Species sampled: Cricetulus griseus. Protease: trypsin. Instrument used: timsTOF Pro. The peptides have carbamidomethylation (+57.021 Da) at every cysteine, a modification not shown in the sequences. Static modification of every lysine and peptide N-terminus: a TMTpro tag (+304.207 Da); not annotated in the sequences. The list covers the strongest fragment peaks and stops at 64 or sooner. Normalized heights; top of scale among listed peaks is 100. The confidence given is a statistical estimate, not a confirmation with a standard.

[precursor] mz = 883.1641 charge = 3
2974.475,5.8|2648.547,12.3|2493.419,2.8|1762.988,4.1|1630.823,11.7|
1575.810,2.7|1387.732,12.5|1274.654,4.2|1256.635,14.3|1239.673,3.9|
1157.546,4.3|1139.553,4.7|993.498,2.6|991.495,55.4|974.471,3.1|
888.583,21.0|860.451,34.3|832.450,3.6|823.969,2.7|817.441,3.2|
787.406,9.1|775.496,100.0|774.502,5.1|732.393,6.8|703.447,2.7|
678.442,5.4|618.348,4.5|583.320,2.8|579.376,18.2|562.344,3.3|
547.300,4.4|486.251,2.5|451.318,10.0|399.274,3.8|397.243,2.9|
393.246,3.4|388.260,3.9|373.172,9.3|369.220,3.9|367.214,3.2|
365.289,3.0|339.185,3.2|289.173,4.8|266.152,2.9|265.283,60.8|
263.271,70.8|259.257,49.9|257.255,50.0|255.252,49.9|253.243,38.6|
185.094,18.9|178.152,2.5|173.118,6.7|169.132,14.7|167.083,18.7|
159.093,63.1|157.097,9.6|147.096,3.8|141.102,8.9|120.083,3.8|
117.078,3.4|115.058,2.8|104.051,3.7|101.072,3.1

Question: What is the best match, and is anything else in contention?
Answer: NQANQMPSVLWWLPVQK (99%)

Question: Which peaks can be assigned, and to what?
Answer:
mz,ion
775.496,y4
159.093,immonium W
991.495,b6
860.451,b5
888.583,y5
579.376,y2
1256.635,b9-18
1387.732,b10
451.318,y1
732.393,b4
678.442,y3
618.348,b3
1274.654,b9
388.260,y4^2
104.051,immonium M
562.344,y2-17
974.471,b6-17
101.072,immonium Q
397.243,int(PSVL)
583.320,int(PSVLW)
486.251,int(LWW)

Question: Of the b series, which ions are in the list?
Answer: b3, b4, b5, b6, b9 and b10.